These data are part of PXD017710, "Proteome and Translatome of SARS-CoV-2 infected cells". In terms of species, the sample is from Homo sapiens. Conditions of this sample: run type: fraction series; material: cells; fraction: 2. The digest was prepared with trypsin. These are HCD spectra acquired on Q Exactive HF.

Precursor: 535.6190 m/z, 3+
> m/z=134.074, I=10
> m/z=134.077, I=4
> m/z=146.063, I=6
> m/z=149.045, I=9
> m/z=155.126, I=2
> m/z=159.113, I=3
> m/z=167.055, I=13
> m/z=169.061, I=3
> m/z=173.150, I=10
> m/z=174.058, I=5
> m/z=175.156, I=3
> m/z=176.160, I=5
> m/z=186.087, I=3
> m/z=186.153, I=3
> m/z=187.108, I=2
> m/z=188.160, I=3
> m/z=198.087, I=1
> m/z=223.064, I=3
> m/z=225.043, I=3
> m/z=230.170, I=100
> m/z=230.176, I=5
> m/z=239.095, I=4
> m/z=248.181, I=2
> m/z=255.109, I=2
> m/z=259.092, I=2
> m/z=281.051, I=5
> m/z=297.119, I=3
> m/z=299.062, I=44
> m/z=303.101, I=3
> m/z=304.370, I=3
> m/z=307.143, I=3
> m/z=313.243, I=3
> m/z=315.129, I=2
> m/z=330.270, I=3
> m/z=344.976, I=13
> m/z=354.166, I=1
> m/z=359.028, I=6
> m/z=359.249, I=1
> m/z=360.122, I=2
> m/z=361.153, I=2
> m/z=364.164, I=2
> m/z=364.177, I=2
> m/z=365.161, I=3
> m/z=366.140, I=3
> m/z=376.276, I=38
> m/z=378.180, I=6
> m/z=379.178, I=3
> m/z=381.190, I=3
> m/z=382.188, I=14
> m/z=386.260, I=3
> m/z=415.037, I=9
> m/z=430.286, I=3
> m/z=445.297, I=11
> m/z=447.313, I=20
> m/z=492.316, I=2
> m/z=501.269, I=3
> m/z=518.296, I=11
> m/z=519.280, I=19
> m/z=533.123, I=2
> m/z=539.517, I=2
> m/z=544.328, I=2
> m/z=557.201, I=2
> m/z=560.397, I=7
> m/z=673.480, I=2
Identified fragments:
a1: 146.063
b1: 174.058
intact tag: 230.170
b2: 303.101
y1-NH3: 359.249
b3: 360.122
y1: 376.276
y2-NH3: 430.286
y2: 447.313
b5-H2O: 557.201
y3: 560.397
y4: 673.480
Putative peptide: [+42.0106]-MEGQSVEELLAK[+229.1629]
Match probability: 99%
PTMs: acetylation on the N-terminus and a TMT 6/10/11-plex tag on K12; Molecular formula: C66[13C]4H118N15[15N]O24S; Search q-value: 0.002; Neutral mass: 1603.835 Da; Order taken from the database: Q4-E8